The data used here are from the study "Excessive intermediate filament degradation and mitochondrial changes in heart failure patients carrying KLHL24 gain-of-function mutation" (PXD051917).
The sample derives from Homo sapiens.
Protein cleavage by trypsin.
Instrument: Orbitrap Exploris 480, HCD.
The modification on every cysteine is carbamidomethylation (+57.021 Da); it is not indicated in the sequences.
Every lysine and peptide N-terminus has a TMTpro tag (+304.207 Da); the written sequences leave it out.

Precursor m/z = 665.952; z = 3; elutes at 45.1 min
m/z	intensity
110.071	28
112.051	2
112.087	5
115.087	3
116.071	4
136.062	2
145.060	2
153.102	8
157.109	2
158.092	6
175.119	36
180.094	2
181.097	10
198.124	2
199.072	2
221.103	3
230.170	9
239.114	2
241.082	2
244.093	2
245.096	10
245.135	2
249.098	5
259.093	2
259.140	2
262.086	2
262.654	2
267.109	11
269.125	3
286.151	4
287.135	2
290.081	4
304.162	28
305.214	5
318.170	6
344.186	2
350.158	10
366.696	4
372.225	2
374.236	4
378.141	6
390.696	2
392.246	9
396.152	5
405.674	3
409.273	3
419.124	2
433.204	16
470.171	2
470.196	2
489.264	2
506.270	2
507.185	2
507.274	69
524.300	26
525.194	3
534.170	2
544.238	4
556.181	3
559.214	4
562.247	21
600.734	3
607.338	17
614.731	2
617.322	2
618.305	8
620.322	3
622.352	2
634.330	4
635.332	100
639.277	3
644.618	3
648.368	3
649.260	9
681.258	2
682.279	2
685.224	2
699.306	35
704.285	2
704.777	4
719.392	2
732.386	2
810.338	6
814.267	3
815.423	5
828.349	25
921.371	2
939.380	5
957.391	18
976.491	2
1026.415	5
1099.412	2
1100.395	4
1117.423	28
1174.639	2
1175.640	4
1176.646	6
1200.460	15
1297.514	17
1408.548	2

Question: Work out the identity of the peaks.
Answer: 175.119 y1+ +R; 304.162 y2+ +E; 433.204 y3+ +E; 562.247 y4+ +E; 699.306 y5+ +H; 350.158 y5++; 828.349 y6+ +E; 957.391 y7+ +E; 1117.423 y8+ +C; 559.214 y8++; 681.258 y10++ +PM(+15.99); 392.246 b1+ +S; 507.274 b2+ +D; 635.332 b3+ +Q; 732.386 b4+ +P; 157.109 y1-H2O+; 158.092 y1-NH3+; 286.151 y2-H2O+; 287.135 y2-NH3+; 544.238 y4-H2O+; 682.279 y5-NH3+; 810.338 y6-H2O+; 405.674 y6-H2O++; 939.380 y7-H2O+; 470.196 y7-H2O++; 1099.412 y8-H2O+; 1100.395 y8-NH3+; 1200.460 y9-CH4SO+; 1297.514 y10-CH4SO+; 649.260 y10-CH4SO++; 489.264 b2-H2O+; 617.322 b3-H2O+; 618.305 b3-NH3+; 815.423 b5-CH4SO+; 607.338 a3+; 644.618 p-CH4SO+++; 239.114 int EH-CO; 241.082 int EE-H2O; 244.093 int DQ; 245.096 int PM(+15.99); 249.098 int EH-H2O; 259.093 int EE; 262.086 int CE-CO; 267.109 int EH; 290.081 int CE; 378.141 int EEH-H2O; 396.152 int EEH; 419.124 int CEE; 525.194 int EEHE; 534.170 int PM(+15.99)CE; 556.181 int CEEH; 110.071 immonium H; 112.087 immonium R-NH3; 305.214 cleaved tag

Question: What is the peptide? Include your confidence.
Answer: SDQPM(+15.99)CEEHEEER (secure)

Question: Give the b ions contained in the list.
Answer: b1, b2, b3 and b4.

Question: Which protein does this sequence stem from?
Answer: Tripartite motif-containing protein 55 (TRIM55, Q9BYV6), residues 119 to 131.

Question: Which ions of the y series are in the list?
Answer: y1, y2, y3, y4, y5, y6, y7, y8 and y10.